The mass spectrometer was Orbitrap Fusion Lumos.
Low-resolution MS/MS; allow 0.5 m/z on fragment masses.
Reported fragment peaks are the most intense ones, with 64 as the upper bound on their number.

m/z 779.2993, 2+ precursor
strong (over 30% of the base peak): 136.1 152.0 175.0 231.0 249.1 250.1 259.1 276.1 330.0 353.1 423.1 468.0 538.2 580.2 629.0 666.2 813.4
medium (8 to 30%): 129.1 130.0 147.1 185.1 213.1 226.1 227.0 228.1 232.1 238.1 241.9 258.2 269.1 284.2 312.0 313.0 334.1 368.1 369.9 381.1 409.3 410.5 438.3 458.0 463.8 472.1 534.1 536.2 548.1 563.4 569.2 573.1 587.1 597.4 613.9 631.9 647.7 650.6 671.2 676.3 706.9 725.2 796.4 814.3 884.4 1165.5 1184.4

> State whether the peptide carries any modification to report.
Yes, the peptide bears phosphorylation on S4.

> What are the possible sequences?
  EFES[Phospho]GDFQDFTR 99%

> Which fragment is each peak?
y1+ = 175.0, y2+ = 276.1, y3+ = 423.1, y4+ = 538.2, y5+ = 666.2, y6+ = 813.4, b4+ = 573.1, b10-H3PO4+ = 1184.4, a2+ = 249.1, b2-H2O+ or y2-NH3+ = 259.1, y6+ isotope = 814.3

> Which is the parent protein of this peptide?
Synergin gamma (Synrg, Q5SV85), residues 971 to 982.